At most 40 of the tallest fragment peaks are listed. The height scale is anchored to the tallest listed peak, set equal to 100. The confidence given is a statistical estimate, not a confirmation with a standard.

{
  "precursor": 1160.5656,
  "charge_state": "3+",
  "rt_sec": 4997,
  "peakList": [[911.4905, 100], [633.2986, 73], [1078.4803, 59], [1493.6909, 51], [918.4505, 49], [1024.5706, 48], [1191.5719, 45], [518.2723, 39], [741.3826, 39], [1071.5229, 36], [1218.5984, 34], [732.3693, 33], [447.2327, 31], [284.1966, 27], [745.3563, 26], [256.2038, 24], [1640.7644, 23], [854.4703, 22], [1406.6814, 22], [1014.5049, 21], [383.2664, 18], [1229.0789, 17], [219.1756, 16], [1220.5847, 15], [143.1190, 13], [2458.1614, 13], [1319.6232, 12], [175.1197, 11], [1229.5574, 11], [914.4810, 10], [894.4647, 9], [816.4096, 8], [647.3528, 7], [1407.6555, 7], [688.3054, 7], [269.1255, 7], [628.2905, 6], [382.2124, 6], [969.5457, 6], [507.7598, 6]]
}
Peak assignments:
y1 175.1197
y4 447.2327
y5 518.2723
y6 633.2986
y7 732.3693
y8 918.4505
y9 1078.4803
y10 1191.5719
y11 1319.6232
y13 1493.6909
y14 1640.7644
b2 284.1966
b3 383.2664
b6 741.3826
b7 854.4703
b8 911.4905
b9 1024.5706
b8-17 894.4647
a1 143.1190
a2 256.2038
internal-PNG 269.1255
internal-GLPN 382.2124
Proposed sequence: [+57.0215]-ILVQDDLGLPNGLTFDAFSSQLC[+57.0215]WVDAGTNR
Certainty: 0.70

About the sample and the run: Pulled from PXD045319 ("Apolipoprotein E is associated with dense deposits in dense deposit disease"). The sample was taken from Homo sapiens. The sample: material: laser-microdissected glomeruli (FFPE kidney biopsy); clinical group: dense deposit disease. Protease: trypsin.